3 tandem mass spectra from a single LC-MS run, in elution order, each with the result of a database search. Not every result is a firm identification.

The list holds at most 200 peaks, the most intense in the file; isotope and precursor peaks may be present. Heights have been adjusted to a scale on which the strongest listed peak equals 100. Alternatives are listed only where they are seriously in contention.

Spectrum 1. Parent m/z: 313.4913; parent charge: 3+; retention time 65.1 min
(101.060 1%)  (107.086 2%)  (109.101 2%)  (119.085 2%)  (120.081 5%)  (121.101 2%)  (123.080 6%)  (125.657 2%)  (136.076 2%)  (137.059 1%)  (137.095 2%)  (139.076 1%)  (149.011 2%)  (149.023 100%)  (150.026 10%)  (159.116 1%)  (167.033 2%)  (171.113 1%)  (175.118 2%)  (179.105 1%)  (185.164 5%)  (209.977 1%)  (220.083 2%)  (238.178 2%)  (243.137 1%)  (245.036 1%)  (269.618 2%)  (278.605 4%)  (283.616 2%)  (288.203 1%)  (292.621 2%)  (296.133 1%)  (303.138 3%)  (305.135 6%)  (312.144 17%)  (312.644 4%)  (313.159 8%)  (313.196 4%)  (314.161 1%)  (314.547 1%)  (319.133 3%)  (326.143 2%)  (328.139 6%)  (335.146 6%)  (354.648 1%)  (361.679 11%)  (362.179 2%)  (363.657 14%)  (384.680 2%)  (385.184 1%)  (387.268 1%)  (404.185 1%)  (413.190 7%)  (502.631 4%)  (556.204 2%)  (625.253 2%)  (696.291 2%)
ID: IGLAEEIR with a calcium ion in place of two protons (+37.947 Da); the site is not settled
Posterior probability: 0.40
Other contenders: something unlisted (0.60)
Fragment ions: 175.118 is y1, 288.203 is y2, 292.621 is y4++, 328.139 is y5++, 384.680 is y6++, 413.190 is y7++, 171.113 is b2, 283.616 is y4-H2O++, 319.133 is y5-H2O++, 404.185 is y7-H2O++, 385.184 is y6++ isotope

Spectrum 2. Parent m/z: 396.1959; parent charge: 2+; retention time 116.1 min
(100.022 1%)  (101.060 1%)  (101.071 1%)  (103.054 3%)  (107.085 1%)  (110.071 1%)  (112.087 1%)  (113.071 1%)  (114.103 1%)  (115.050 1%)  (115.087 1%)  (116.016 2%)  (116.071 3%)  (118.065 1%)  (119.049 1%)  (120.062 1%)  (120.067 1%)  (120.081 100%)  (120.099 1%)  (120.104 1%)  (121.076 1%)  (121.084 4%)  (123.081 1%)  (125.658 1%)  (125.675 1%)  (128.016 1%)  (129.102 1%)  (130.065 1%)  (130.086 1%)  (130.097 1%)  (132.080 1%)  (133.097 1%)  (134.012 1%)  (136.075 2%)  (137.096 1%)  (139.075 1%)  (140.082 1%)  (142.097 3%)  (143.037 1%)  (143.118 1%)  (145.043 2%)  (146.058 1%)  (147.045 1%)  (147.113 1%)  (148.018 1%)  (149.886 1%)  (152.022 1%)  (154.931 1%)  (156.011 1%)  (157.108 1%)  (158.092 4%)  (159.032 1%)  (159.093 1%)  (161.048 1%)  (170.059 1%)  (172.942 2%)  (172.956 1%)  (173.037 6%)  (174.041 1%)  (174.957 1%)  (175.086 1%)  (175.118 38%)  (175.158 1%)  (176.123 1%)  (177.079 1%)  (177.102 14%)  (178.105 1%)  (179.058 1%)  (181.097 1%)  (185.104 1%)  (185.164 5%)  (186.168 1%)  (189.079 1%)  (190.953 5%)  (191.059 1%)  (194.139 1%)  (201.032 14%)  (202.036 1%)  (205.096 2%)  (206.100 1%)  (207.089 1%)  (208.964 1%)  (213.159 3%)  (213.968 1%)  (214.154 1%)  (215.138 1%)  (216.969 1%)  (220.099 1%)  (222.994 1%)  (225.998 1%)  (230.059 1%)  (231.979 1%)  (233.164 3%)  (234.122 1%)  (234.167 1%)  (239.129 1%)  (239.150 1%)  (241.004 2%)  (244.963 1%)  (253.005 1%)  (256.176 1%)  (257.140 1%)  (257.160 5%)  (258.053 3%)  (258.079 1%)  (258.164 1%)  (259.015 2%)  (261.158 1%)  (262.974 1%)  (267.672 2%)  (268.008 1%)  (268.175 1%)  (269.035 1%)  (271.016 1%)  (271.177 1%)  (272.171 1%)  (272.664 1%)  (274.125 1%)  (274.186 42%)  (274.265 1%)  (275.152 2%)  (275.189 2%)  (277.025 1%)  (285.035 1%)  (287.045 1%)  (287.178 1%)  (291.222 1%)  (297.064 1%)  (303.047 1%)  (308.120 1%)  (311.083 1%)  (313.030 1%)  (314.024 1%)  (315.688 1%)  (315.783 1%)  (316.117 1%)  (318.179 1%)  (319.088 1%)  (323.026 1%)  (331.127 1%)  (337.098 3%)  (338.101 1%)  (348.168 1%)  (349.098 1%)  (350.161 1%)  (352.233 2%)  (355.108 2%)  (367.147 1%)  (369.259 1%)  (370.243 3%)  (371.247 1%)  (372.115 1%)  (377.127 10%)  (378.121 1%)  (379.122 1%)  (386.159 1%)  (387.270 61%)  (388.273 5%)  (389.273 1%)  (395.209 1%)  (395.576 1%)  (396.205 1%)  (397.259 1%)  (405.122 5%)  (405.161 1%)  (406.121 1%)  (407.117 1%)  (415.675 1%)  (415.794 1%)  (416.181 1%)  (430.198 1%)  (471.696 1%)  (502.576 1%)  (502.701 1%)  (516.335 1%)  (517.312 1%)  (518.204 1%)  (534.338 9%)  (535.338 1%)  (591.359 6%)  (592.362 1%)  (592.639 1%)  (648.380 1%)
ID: C(pyrocam)GGFLVR
Posterior probability: 0.75
Other contenders: something unlisted (0.25)
Fragment ions: 175.118 is y1, 274.186 is y2, 387.270 is y3, 534.338 is y4, 267.672 is y4++, 591.359 is y5, 648.380 is y6, 201.032 is b2, 258.053 is b3, 405.122 is b4, 518.204 is b5, 157.108 is y1-H2O, 158.092 is y1-NH3, 256.176 is y2-H2O, 257.160 is y2-NH3, 369.259 is y3-H2O, 370.243 is y3-NH3, 517.312 is y4-NH3, 116.016 is a1, 173.037 is a2, 230.059 is a3, 377.127 is a4, 115.050 is internal-GG, 177.102 is internal-GF-CO, 185.164 is internal-LV-CO, 205.096 is internal-GF, 213.159 is internal-LV, 233.164 is internal-FL-CO, 261.158 is internal-FL, 318.179 is internal-GFL, 112.087 is imm R-NH3, 120.081 is imm F, 174.041 is a2 isotope, 176.123 is y1 isotope, 178.105 is internal-GF-CO isotope, 186.168 is internal-LV-CO isotope, 202.036 is b2 isotope, 206.100 is internal-GF isotope, 234.167 is internal-FL-CO isotope, 258.164 is y2-NH3 isotope, 268.175 is y4++ isotope, 275.189 is y2 isotope, 371.247 is y3-NH3 isotope, 388.273 is y3 isotope, 389.273 is y3 2nd isotope, 406.121 is b4 isotope, 535.338 is y4 isotope, 592.362 is y5 isotope

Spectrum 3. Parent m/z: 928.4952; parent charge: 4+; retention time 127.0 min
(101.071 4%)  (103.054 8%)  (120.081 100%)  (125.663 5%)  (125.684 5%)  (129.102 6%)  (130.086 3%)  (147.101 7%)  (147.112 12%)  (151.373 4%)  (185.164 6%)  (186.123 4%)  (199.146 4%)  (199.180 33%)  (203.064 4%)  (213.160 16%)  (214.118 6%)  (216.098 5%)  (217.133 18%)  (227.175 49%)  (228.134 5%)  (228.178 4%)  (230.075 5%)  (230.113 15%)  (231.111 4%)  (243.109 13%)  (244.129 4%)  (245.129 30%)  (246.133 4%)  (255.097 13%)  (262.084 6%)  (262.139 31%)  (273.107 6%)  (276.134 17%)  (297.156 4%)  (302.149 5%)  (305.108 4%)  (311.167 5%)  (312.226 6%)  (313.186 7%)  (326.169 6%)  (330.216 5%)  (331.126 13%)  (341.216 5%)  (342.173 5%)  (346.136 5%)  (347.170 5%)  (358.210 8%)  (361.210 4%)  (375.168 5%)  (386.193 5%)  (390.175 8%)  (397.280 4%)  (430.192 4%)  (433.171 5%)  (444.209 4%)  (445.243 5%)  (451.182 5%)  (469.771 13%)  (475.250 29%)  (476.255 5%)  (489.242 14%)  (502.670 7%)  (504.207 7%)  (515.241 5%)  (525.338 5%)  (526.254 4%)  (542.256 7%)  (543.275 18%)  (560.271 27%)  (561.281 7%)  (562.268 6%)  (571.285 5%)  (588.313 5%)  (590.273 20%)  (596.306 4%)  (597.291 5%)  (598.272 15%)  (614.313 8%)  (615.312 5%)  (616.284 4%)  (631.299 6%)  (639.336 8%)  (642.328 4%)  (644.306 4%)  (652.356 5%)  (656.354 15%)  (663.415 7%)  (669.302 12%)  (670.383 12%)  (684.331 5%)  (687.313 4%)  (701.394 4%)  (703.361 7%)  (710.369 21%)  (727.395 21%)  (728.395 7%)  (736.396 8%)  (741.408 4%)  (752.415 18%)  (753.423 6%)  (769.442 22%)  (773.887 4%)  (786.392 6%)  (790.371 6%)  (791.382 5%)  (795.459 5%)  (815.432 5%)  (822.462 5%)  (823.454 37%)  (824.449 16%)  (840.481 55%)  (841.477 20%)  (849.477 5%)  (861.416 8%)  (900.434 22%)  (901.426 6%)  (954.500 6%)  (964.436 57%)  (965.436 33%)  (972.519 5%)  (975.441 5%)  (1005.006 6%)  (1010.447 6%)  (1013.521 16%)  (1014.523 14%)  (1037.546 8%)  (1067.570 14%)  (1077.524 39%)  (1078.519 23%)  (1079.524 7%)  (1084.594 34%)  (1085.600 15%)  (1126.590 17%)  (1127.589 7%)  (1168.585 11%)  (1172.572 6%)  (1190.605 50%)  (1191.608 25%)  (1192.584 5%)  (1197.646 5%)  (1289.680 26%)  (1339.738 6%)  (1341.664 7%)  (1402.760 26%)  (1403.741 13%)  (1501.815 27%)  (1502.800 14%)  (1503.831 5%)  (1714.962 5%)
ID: ILLNTDVAPFISDFTAFQNVVLVLLNM(ox)LDNVDK at M+3
Posterior probability: 0.98
Theoretical neutral mass: 3706.9532 Da
Bond coverage: 17 of 32
From protein: Protein LEG1 homolog (LEG1, Q6P5S2)
Fragment ions: 147.112 is y1, 262.139 is y2, 361.210 is y3, 475.250 is y4, 590.273 is y5, 703.361 is y6, 964.436 is y8, 1077.524 is y9, 1190.605 is y10, 1289.680 is y11, 1402.760 is y12, 1501.815 is y13, 227.175 is b2, 670.383 is b6, 769.442 is b7, 840.481 is b8, 1084.594 is b10, 129.102 is y1-H2O, 130.086 is y1-NH3, 244.129 is y2-H2O, 786.392 is y7-CH4SO, 900.434 is y8-CH4SO, 1013.521 is y9-CH4SO, 652.356 is b6-H2O, 752.415 is b7-NH3, 822.462 is b8-H2O, 823.454 is b8-NH3, 1067.570 is b10-NH3, 199.180 is a2, 185.164 is internal-VL-CO, 186.123 is internal-NV-CO, 203.064 is internal-SD, 213.160 is internal-VL, 214.118 is internal-NV, 216.098 is internal-NT, 217.133 is internal-PF-CO, 228.134 is internal-LN, 230.075 is internal-DN, 243.109 is internal-QN, 245.129 is internal-PF, 262.084 is internal-NM(ox), 276.134 is internal-FQ, 312.226 is internal-VVL, 313.186 is internal-NVV, 331.126 is internal-NTD, 341.216 is internal-LLN, 347.170 is internal-AFQ, 358.210 is internal-PFI, 375.168 is internal-LNM(ox), 390.175 is internal-FQN, 430.192 is internal-NTDV, 444.209 is internal-LNTD, 445.243 is internal-PFIS, 451.182 is internal-SDFT, 489.242 is internal-FQNV, 560.271 is internal-PFISD, 101.071 is imm Q, 120.081 is imm F, 228.178 is b2 isotope, 246.133 is internal-PF isotope, 476.255 is y4 isotope, 753.423 is b7-NH3 isotope, 841.477 is b8 isotope, 965.436 is y8 isotope, 1014.523 is y9-CH4SO isotope, 1078.519 is y9 isotope, 1079.524 is y9 2nd isotope, 1085.600 is b10 isotope, 1191.608 is y10 isotope

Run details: Organisms in this study: Mycobacterium tuberculosis and Homo sapiens. The enzyme used for digestion was trypsin. Run on Q Exactive, fragmented with HCD.